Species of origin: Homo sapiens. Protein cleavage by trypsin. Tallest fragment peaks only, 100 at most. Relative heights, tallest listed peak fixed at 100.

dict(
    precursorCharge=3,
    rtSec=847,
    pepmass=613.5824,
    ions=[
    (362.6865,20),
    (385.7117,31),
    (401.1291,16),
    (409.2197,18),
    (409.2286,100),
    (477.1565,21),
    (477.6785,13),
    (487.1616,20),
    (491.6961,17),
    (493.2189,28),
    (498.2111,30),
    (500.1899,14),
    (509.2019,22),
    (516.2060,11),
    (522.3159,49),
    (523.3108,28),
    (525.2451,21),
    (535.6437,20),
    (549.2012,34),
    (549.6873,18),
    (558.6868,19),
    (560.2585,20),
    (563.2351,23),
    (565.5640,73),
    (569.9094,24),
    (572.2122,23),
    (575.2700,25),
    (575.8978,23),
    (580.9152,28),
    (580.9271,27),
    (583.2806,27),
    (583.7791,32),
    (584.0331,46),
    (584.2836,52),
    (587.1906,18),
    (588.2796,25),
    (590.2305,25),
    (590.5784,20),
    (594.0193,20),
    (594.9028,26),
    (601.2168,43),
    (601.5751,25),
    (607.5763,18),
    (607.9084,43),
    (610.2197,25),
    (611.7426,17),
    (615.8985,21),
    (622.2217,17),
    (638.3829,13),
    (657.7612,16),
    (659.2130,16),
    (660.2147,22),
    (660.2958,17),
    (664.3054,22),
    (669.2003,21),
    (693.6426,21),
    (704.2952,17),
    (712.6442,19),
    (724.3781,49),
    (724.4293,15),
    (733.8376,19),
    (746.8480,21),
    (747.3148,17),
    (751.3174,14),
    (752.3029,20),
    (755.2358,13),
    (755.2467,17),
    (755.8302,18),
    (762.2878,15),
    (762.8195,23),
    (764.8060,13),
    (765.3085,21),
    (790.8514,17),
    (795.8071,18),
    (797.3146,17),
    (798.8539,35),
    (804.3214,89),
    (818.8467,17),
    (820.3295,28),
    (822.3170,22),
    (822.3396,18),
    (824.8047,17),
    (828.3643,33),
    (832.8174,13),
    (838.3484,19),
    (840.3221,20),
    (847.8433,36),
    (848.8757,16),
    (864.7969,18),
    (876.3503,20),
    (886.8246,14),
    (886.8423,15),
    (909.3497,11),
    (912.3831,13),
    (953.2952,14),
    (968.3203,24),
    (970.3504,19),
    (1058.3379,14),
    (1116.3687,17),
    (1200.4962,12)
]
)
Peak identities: {"y3": 409.2286, "y4": 522.3159, "y6": 724.3781, "y6^2": 362.6865, "y10^2": 611.7426, "y14^2": 804.3214, "y15^2": 847.8433, "y15^3": 565.5640, "b8": 704.2952, "b13^2": 659.2130, "b16^2": 832.8174, "y14-17^2": 795.8071, "y15-98^2": 798.8539, "b10-18": 968.3203, "b11-98^2": 509.2019, "b13-98^2": 610.2197, "precursor-98^3": 580.9271, "precursor-18^3": 607.5763, "precursor-17^3": 607.9084}
Best match: GSSDGRGSDS[Phospho]ESDLPHR
Confidence: likely
Lower-ranked matches: GSSDGRGS[Phospho]DSESDLPHR [long shot]
The peaks do not settle the modification site.
Protein match: LIM and calponin homology domains-containing protein 1 (LIMCH1, Q9UPQ0) | Location: 224-240